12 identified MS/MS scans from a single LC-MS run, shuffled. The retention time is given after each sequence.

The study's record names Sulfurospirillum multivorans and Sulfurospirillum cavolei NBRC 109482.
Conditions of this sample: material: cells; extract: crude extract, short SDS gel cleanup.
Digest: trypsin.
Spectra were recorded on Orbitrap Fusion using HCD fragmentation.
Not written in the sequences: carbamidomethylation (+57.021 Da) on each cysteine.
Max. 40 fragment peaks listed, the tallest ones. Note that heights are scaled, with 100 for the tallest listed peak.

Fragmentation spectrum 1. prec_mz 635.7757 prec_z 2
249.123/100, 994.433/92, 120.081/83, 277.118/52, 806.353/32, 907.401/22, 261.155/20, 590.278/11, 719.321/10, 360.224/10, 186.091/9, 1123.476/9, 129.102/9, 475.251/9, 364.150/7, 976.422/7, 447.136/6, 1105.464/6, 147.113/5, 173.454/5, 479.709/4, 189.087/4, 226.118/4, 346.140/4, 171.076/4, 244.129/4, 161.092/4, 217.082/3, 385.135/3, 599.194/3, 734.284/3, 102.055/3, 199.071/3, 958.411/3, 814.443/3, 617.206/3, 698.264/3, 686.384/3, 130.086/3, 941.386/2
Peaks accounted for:
y1 +K 147.113
y2 +N 261.155
y3 +V 360.224
y4 +D 475.251
y5 +D 590.278
y6 +E 719.321
y7 +S 806.353
y8 +T 907.401
y9 +S 994.433
y10 +E 1123.476
b2 +FE 277.118
b3 +S 364.150
y1-18 129.102
y1-17 130.086
y2-17 244.129
y9-18 976.422
y10-18 1105.464
b3-18 346.140
a2 249.123
int(ST-28) 161.092
int(ST-18) 171.076
int(ST) 189.087
int(ES-18) 199.071
int(ES) 217.082
int(SEDD) 447.136
immonium E 102.055
immonium F 120.081
Candidate peptides:
- FESTSEDDVNK (confidence 0.99)
Eluted at 19.9 min

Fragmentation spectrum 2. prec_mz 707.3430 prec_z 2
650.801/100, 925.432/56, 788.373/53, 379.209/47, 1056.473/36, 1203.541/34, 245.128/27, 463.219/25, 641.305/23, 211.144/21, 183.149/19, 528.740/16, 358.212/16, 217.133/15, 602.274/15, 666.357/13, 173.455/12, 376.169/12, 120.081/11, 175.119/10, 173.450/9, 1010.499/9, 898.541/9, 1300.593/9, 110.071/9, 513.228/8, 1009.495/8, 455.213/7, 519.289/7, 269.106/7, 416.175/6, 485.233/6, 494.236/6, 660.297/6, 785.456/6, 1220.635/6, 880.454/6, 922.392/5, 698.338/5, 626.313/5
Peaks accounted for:
y1 +R 175.119
y3 +GF 379.209
y4 +D 494.236
y5 +F 641.305
y6 +F 788.373
y7 +H 925.432
y7^2+ 463.219
y8 +M 1056.473
y8^2+ 528.740
y9 +F 1203.541
y9^2+ 602.274
y10 +P 1300.593
y10^2+ 650.801
b2 +IP 211.144
b3 +F 358.212
b5 +MH 626.313
a2 183.149
precursor-18^2+ 698.338
int(PF-28) 217.133
int(PF) 245.128
int(MH) 269.106
int(PFM) 376.169
int(FMH) 416.175
int(PFMH) 513.228
int(PFMHF) 660.297
immonium H 110.071
immonium F 120.081
Candidate peptides:
- IPFMHFFDGFR (confidence 0.99)
Eluted at 86.4 min

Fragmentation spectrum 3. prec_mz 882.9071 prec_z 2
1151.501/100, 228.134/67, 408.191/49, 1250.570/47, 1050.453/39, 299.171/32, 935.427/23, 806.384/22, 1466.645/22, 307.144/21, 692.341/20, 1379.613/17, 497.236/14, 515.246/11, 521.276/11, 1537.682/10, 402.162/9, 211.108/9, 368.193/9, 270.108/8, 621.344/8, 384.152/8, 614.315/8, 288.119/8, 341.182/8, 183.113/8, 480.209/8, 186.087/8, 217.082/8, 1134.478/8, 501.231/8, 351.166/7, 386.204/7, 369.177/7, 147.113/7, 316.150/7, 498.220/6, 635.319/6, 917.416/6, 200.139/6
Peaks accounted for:
y1 +K 147.113
y2 +C 307.144
y3 +T 408.191
y4 +I 521.276
y5 +N 635.319
y6 +G 692.341
y7 +N 806.384
y8 +E 935.427
y9 +D 1050.453
y10 +T 1151.501
y11 +V 1250.570
y12 +E 1379.613
y13 +S 1466.645
y14 +A 1537.682
b2 +LN 228.134
b3 +A 299.171
b4 +S 386.204
b5 +E 515.246
b6 +V 614.315
y8-18 917.416
y10-17 1134.478
b2-17 211.108
b4-18 368.193
b4-17 369.177
b5-18 497.236
b5-17 498.220
a2 200.139
int(NA) 186.087
int(SE) 217.082
int(ASE-18) 270.108
int(ASE) 288.119
int(SEV) 316.150
int(NASE) 402.162
Candidate peptides:
- LNASEVTDENGNITCK (confidence 0.99)
Eluted at 35.5 min

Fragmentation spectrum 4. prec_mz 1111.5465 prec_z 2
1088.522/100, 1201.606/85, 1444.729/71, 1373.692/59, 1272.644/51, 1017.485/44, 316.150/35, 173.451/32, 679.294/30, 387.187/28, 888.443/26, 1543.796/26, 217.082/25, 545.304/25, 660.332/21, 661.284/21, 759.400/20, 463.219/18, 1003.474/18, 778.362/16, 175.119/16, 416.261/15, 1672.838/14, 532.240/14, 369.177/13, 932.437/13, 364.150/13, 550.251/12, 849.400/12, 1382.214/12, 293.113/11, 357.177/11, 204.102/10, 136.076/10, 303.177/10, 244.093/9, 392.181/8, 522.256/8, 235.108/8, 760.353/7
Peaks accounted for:
y1 +R 175.119
y2 +Q 303.177
y3 +L 416.261
y4 +E 545.304
y5 +D 660.332
y6 +V 759.400
y7 +E 888.443
y8 +E 1017.485
y9 +A 1088.522
y10 +I 1201.606
y11 +A 1272.644
y12 +T 1373.692
y13 +A 1444.729
y14 +V 1543.796
y15 +E 1672.838
b2 +SE 217.082
b3 +V 316.150
b4 +A 387.187
b5 +Y 550.251
b6 +E 679.294
b7 +V 778.362
b8 +A 849.400
b4-18 369.177
b5-18 532.240
b6-18 661.284
b7-18 760.353
b9-18 932.437
b10-18 1003.474
a5 522.256
int(AY) 235.108
int(YE) 293.113
int(AYE) 364.150
int(YEV) 392.181
int(EVAY) 463.219
immonium Y 136.076
Candidate peptides:
- SEVAYEVATAIAEEVDELQR (confidence 0.99)
Eluted at 97.0 min

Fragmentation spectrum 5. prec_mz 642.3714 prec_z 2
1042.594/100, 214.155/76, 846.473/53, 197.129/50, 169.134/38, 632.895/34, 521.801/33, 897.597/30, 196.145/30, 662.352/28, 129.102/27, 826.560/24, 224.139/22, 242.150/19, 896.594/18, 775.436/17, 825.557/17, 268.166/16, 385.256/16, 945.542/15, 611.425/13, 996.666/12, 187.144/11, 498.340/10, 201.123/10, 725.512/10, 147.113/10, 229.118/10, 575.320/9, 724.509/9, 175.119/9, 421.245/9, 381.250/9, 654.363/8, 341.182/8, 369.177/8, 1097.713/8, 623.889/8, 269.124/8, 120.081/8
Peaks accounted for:
y1 +K 147.113
y4 +WIE 575.320
y5 +S 662.352
y6 +I 775.436
y7 +A 846.473
y8 +V 945.542
y9 +P 1042.594
y9^2+ 521.801
b2 +QL 242.150
y1-18 129.102
b2-18 224.139
b4-17 421.245
a2 214.155
int(PV-28) 169.134
int(PV) 197.129
int(IS) 201.123
int(PVA) 268.166
int(LPVA) 381.250
int(PVAISW) 654.363
Candidate peptides:
- QLPVAISWIEK (confidence 0.99)
Apparently also in the isolation window: QGTVATLLLPLR [z=2] - y1 175.119, y3 385.256, y4 498.340, y5 611.425, y6 724.509, y7 825.557, y8 896.594
Eluted at 67.4 min

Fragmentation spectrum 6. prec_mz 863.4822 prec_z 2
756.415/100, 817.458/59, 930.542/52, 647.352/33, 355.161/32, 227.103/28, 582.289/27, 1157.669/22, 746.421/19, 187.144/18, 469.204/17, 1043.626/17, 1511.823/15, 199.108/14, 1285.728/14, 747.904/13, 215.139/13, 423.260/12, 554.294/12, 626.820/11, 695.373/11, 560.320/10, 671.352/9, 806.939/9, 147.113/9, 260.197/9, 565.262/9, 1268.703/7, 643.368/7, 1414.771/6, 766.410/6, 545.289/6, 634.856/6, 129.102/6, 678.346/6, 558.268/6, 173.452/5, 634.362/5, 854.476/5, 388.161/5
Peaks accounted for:
y1 +K 147.113
y2 +L 260.197
y3 +Y 423.260
y4 +H 560.320
y5 +S 647.352
y6 +V 746.421
y7 +A 817.458
y8 +I 930.542
y9 +L 1043.626
y10 +N 1157.669
y11 +Q 1285.728
y11^2+ 643.368
y12 +E 1414.771
y13 +P 1511.823
y13^2+ 756.415
y14^2+ +T 806.939
b2 +LT 215.139
y1-18 129.102
y11-17 1268.703
y11-18^2+ 634.362
y11-17^2+ 634.856
y13-17^2+ 747.904
a2 187.144
precursor-18^2+ 854.476
int(TP) 199.108
int(PE) 227.103
int(PEQ) 355.161
int(SHY) 388.161
int(PEQN) 469.204
int(PEQNL) 582.289
int(PEQNLI) 695.373
Candidate peptides:
- LTPEQNLIAVSHYLK (confidence 0.99)
Eluted at 60.7 min

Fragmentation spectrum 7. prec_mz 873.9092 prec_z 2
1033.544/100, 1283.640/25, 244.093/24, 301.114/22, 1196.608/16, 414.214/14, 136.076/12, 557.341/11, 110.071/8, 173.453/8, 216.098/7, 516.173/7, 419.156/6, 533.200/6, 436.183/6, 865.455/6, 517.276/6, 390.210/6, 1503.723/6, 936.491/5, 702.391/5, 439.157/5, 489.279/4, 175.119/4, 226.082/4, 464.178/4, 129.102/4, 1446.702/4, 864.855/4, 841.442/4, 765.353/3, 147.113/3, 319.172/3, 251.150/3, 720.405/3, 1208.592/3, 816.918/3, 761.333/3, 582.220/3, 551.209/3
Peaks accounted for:
y1 +R 175.119
y3 +GS 319.172
y4 +A 390.210
y5 +V 489.279
y7 +NV 702.391
y8 +Y 865.455
y9 +A 936.491
y10 +P 1033.544
y10^2+ 517.276
y11 +Y 1196.608
y12 +S 1283.640
y13 +Y 1446.702
y14 +G 1503.723
b2 +NE 244.093
b3 +G 301.114
b4 +Y 464.178
b5 +S 551.209
b2-18 226.082
b5-18 533.200
a2 216.098
a4 436.183
immonium Y 136.076
Candidate peptides:
- NEGYSYPAYNVVAGSR (confidence 0.99)
Eluted at 48.2 min

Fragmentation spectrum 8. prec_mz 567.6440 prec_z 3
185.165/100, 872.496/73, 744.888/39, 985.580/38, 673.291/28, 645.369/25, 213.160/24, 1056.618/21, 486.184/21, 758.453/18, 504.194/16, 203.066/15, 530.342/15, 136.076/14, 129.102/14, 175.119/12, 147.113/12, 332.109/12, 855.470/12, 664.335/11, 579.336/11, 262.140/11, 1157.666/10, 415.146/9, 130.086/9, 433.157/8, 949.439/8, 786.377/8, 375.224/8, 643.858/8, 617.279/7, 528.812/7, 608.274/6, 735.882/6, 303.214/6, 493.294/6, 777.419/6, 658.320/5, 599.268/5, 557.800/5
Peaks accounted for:
y1 +R 175.119
y2 +K 303.214
y4 +NI 530.342
y5 +D 645.369
y6 +I 758.453
y7 +N 872.496
y8 +I 985.580
y8^2+ 493.294
y9 +A 1056.618
y9^2+ 528.812
y10 +T 1157.666
y10^2+ 579.336
y11^2+ +E 643.858
y13^2+ +SD 744.888
b2 +VI 213.160
y7-17 855.470
y13-18^2+ 735.882
a2 185.165
int(SD) 203.066
int(SDE) 332.109
int(SDET) 433.157
Candidate peptides:
- VISDETAINIDNIKR (confidence 0.99)
Apparently also in the isolation window: TREGNDLYHEMKDSNVLDK [z=4] - y1 147.113, y2 262.140, y3 375.224, b6 673.291, b7 786.377, b8 949.439
Eluted at 43.4 min

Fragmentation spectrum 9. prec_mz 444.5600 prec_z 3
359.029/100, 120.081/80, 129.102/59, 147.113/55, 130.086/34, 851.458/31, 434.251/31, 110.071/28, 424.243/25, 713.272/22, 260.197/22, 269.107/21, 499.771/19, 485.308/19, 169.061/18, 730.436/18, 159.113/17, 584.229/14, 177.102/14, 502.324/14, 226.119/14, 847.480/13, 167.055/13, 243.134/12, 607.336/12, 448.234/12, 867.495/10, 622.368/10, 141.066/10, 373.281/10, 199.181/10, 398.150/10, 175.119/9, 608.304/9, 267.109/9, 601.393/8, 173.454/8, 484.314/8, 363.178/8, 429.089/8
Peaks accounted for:
y1 +K 147.113
y2 +I 260.197
y3 +L 373.281
y4 +E 502.324
y5 +V 601.393
y6 +E 730.436
y7 +H 867.495
y7^2+ 434.251
y8^2+ +M 499.771
y1-18 129.102
y1-17 130.086
y4-18 484.314
b2-18 169.061
b5-18 584.229
b6-18 713.272
int(EL) 243.134
int(HE) 267.109
int(MH) 269.107
int(MHE) 398.150
immonium H 110.071
immonium F 120.081
Candidate peptides:
- EGFMHEVELIK (confidence 0.99)
Eluted at 55.6 min

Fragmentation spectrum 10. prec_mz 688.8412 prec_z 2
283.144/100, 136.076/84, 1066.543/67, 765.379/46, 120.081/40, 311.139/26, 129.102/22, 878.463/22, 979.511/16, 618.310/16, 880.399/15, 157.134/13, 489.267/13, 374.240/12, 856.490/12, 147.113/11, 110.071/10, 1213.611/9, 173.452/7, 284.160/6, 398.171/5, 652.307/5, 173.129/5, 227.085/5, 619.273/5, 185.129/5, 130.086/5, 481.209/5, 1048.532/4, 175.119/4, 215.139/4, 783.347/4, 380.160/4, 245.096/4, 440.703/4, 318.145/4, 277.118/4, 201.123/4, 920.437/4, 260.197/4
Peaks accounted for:
y1 +K 147.113
y2 +L 260.197
y3 +N 374.240
y4 +D 489.267
y5 +E 618.310
y6 +F 765.379
y7 +L 878.463
y8 +T 979.511
y9 +S 1066.543
y10 +F 1213.611
b2 +YF 311.139
b3 +S 398.171
y1-18 129.102
y1-17 130.086
y9-18 1048.532
b3-18 380.160
b4-18 481.209
a2 283.144
int(TL) 215.139
int(FE) 277.118
immonium F 120.081
immonium Y 136.076
Candidate peptides:
- YFSTLFEDNLK (confidence 0.99)
Eluted at 62.1 min

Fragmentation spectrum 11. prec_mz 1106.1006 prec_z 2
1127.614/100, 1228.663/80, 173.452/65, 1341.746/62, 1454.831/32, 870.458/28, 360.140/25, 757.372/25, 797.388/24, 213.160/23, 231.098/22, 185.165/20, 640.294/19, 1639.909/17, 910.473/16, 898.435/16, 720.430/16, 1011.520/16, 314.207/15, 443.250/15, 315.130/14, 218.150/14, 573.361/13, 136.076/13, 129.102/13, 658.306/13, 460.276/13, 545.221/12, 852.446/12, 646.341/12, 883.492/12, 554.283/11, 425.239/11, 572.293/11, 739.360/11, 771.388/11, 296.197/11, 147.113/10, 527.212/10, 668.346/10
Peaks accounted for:
y1 +K 147.113
y2 +A 218.150
y4 +EI 460.276
y5 +L 573.361
y6 +F 720.430
y7 +Y 883.492
y9 +PF 1127.614
y10 +T 1228.663
y11 +L 1341.746
y12 +L 1454.831
y14 +GQ 1639.909
b2 +LV 213.160
b3 +T 314.207
b4 +E 443.250
b5 +E 572.293
b7 +GQ 757.372
b8 +L 870.458
y1-18 129.102
b3-18 296.197
b4-18 425.239
b5-18 554.283
b7-18 739.360
b8-18 852.446
a2 185.165
int(TE) 231.098
int(EGQ) 315.130
int(TEE) 360.140
int(PFYFL) 668.346
int(PFYFLE) 797.388
immonium Y 136.076
Candidate peptides:
- LVTEEGQLLTPFYFLEIAK (confidence 0.99)
Eluted at 95.4 min

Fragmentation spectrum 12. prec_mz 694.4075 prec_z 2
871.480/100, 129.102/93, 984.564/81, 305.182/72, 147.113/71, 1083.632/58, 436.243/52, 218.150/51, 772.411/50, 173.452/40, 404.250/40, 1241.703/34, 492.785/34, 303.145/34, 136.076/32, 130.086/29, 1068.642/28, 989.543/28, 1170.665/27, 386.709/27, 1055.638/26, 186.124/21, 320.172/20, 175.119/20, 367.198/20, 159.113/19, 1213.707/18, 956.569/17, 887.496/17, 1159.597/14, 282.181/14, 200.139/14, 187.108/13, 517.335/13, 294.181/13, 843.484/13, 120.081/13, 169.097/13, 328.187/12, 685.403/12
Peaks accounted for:
y1 +K 147.113
y2 +A 218.150
y3 +S 305.182
y4 +V 404.250
y5 +I 517.335
y11 1068.642
b2 +YR 320.172
b7 772.411
b7^2+ 386.709
b8 +V 871.480
b8^2+ 436.243
b9 +I 984.564
b9^2+ 492.785
b10 +V 1083.632
b11 +S 1170.665
b12 +A 1241.703
y1-18 129.102
y1-17 130.086
y2-18 200.139
b2-17 303.145
a8 843.484
a9 956.569
a10 1055.638
a12 1213.707
precursor-18^2+ 685.403
int(VS-28) 159.113
int(VS-18) 169.097
int(VS) 187.108
immonium Y 136.076
Candidate peptides:
- YRPNVAAVIVSAK (confidence 0.99)
Eluted at 42.5 min